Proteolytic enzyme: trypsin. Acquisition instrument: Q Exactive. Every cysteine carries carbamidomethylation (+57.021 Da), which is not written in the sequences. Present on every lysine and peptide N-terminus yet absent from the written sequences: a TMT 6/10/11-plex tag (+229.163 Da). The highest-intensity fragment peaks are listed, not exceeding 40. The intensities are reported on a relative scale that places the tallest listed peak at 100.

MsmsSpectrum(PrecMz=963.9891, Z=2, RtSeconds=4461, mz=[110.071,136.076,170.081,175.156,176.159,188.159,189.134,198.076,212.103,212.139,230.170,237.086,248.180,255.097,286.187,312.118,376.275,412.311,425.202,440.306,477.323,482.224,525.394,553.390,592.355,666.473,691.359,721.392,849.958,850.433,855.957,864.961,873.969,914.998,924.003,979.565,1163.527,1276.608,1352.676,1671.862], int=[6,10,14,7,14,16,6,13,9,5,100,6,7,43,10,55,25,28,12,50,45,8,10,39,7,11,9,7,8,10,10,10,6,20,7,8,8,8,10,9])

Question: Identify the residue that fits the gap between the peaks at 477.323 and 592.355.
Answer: A gap of 115.032 fits aspartate (D), residue mass 115.027.

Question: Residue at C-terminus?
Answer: K, lysine.

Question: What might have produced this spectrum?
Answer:
  PLLLS[Phospho]EDEEDTK | 99%

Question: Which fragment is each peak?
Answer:
230.170  tag ion
440.306  b2
477.323  y2
553.390  b3
412.311  a2
376.275  y1
914.998  prec-H3PO4++
666.473  b4
1352.676  b10-H3PO4
850.433  y5
525.394  a3
1163.527  y8-H3PO4
1276.608  y9-H3PO4
979.565  b7-H3PO4
721.392  y4
592.355  y3

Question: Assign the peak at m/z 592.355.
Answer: The identity of the m/z 592.355 peak is y3: the last 3 residues (DTK), charge 1+.